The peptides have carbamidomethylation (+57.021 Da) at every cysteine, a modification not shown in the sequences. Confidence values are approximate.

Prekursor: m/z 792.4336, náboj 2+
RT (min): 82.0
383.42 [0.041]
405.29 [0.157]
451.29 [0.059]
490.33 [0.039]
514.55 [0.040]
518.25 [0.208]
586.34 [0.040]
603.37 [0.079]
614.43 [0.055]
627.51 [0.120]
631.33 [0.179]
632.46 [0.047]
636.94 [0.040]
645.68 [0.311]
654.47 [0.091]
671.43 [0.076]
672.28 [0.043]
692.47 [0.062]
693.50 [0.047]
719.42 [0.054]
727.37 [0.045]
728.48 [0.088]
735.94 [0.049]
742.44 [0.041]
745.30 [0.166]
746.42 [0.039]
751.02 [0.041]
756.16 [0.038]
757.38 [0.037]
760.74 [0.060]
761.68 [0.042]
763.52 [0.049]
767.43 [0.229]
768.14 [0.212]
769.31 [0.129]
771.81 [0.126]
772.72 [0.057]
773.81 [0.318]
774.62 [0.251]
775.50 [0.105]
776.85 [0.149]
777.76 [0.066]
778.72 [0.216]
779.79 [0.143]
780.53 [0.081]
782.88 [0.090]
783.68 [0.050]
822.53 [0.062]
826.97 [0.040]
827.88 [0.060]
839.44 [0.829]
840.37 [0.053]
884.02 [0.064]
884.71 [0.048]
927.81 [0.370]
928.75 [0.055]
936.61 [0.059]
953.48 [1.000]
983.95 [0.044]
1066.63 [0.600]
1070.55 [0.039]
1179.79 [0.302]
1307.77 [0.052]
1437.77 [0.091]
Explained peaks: 383.42 y3+ +HVK; 627.51 y5+ +LM; 742.44 y6+ +D; 839.44 y7+ +P; 953.48 y8+ +N; 1066.63 y9+ +I; 1179.79 y10+ +I; 1307.77 y11+ +Q; 654.47 y11++; 735.94 y12++ +Y; 405.29 b3+ +LYQ; 518.25 b4+ +I; 631.33 b5+ +I; 745.30 b6+ +N; 1070.55 b9+ +PDL; 1437.77 b12+ +MHV; 822.53 y7-NH3+; 936.61 y8-NH3+; 614.43 b5-NH3+; 727.37 b6-H2O+; 728.48 b6-NH3+; 490.33 a4+; 603.37 a5+; 632.46 b5+ isotope; 746.42 b6+ isotope; 840.37 y7+ isotope
Proposed peptide: LYQIINPDLMHVK (0.99)
Molecular formula: C73H118N18O19S; Calculated monoisotopic mass: 1582.8541 Da; Neutral mass: 1582.853 Da; Residues whose order the peaks leave open: H11-V12

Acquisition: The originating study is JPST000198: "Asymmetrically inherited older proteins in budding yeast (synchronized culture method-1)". The sample analysed here came from Saccharomyces cerevisiae. The sample: material: mother cells; treatment: alpha-factor synchronization; time: one cell cycle after G1 release; fraction: fraction 16. Proteins were subjected to digestion with trypsin. MS/MS acquired on LTQ Orbitrap. Fragment tolerance: 0.5 m/z.